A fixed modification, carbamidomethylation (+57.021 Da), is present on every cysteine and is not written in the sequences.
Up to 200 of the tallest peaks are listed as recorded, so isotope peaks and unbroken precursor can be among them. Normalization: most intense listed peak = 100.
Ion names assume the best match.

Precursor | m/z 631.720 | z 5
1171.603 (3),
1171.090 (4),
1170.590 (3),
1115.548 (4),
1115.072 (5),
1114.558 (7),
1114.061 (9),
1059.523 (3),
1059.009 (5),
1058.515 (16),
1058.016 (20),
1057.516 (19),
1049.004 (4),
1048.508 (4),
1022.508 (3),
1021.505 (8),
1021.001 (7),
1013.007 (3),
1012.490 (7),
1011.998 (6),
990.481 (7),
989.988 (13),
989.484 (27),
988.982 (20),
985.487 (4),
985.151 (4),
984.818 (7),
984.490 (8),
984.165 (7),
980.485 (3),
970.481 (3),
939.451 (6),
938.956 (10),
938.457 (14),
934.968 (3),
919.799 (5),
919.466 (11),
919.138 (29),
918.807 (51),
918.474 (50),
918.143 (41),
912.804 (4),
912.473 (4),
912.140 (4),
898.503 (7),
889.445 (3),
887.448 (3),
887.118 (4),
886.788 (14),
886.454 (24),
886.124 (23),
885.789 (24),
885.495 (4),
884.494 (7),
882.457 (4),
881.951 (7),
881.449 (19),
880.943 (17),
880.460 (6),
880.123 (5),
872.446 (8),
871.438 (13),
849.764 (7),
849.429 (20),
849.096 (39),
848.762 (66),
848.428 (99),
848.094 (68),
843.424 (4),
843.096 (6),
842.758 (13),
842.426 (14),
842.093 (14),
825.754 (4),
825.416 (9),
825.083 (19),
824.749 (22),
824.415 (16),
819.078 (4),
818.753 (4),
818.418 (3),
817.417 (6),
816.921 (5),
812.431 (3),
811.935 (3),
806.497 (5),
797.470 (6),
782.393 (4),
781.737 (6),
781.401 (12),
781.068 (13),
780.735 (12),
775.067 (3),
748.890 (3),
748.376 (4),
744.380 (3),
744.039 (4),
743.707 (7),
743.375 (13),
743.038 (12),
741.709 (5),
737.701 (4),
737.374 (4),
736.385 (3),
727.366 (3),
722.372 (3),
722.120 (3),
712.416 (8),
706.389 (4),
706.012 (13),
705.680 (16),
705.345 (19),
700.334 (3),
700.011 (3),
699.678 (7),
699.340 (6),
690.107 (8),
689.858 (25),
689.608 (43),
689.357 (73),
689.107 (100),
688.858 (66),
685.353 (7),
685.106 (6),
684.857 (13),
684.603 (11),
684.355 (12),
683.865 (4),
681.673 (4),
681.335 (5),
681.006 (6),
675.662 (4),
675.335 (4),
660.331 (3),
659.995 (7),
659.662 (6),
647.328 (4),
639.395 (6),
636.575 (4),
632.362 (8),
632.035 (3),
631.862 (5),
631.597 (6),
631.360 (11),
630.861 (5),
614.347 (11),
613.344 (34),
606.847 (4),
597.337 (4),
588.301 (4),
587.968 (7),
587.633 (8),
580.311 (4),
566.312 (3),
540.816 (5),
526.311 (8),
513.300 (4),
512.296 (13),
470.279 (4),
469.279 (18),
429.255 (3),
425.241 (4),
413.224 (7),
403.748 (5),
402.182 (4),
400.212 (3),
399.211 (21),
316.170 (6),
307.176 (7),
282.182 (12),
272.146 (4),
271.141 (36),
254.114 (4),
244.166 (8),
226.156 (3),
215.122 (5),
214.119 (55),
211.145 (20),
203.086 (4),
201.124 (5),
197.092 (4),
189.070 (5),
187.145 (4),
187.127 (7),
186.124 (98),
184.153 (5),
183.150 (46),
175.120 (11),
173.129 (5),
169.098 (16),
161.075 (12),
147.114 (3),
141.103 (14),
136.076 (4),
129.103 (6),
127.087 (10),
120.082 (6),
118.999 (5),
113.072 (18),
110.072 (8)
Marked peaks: 175.120 y1; 399.211 y3; 512.296 y4; 613.344 y5; 307.176 y5^2+; 712.416 y6; 884.494 y8; 683.865 y13^2+; 816.921 y15^2+; 880.943 y17^2+; 587.633 y17^3+; 938.457 y18^2+; 988.982 y19^2+; 659.662 y19^3+; 1057.516 y20^2+; 705.345 y20^3+; 1114.061 y21^2+; 743.038 y21^3+; 1170.590 y22^2+; 780.735 y22^3+; 824.415 y23^3+; 848.094 y24^3+; 885.789 y25^3+; 918.143 y26^3+; 214.119 b2; 271.141 b3; 402.182 b4; 1021.001 b19^2+; 681.006 b19^3+; 1048.508 y20-H2O^2+; 197.092 b2-NH3; 254.114 b3-NH3; 580.311 b11-H2O^2+; 1011.998 b19-H2O^2+; 186.124 a2; 161.075 GM-CO internal; 173.129 TV-CO internal; 183.150 PI-CO internal; 189.070 GM internal; 201.124 TV internal; 203.086 AM internal; 211.145 PI internal; 282.182 PIA internal; 316.170 IAM internal; 413.224 MPIA internal; 429.255 IAML internal; 526.311 PIAML internal; 639.395 PIAMLL internal; 110.072 H immonium; 184.153 PI-CO internal isotope; 187.127 a2 isotope; 215.122 b2 isotope; 272.146 b3 isotope; 400.212 y3 isotope; 513.300 y4 isotope; 587.968 y17^3+ isotope; 588.301 y17^3+ 2nd isotope; 614.347 y5 isotope; 659.995 y19^3+ isotope; 660.331 y19^3+ 2nd isotope; 681.335 b19^3+ isotope; 681.673 b19^3+ 2nd isotope; 705.680 y20^3+ isotope; 706.012 y20^3+ 2nd isotope; 743.375 y21^3+ isotope; 743.707 y21^3+ 2nd isotope; 744.039 y21^3+ 3rd isotope; 781.068 y22^3+ isotope; 781.401 y22^3+ 2nd isotope; 781.737 y22^3+ 3rd isotope; 817.417 y15^2+ isotope; 824.749 y23^3+ isotope; 825.083 y23^3+ 2nd isotope; 825.416 y23^3+ 3rd isotope; 848.428 y24^3+ isotope; 848.762 y24^3+ 2nd isotope; 849.096 y24^3+ 3rd isotope; 881.449 y17^2+ isotope; 881.951 y17^2+ 2nd isotope; 882.457 y17^2+ 3rd isotope; 885.495 y8 isotope; 886.124 y25^3+ isotope; 886.454 y25^3+ 2nd isotope; 886.788 y25^3+ 3rd isotope; 918.474 y26^3+ isotope; 918.807 y26^3+ 2nd isotope; 919.138 y26^3+ 3rd isotope; 938.956 y18^2+ isotope; 939.451 y18^2+ 2nd isotope; 989.484 y19^2+ isotope; 989.988 y19^2+ 2nd isotope; 1021.505 b19^2+ isotope; 1049.004 y20-H2O^2+ isotope; 1058.016 y20^2+ isotope; 1058.515 y20^2+ 2nd isotope; 1059.009 y20^2+ 3rd isotope; 1114.558 y21^2+ isotope; 1171.090 y22^2+ isotope
Rank 1: NVGMPIAMLLHTDGAHERPGGDATVTISHR at M+1 (prob. 90%)
PTMs: none | Formula: C133H217N43O42S2 | Calculated monoisotopic mass: 3152.5608 Da | Share of listed intensity explained: 63% | Backbone bonds with an ion: 21 of 29 | Protein match: Bifunctional methylenetetrahydrofolate dehydrogenase/cyclohydrolase, mitochondrial (MTHFD2, P13995) | Residues whose order the peaks leave open: N1-V2, G14-A15, H16-E17, R18-P19, G20-D22, A23-T24, S28-H29

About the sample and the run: Species sampled: Homo sapiens. For digestion, trypsin was used. Tandem mass spectra were obtained by HCD.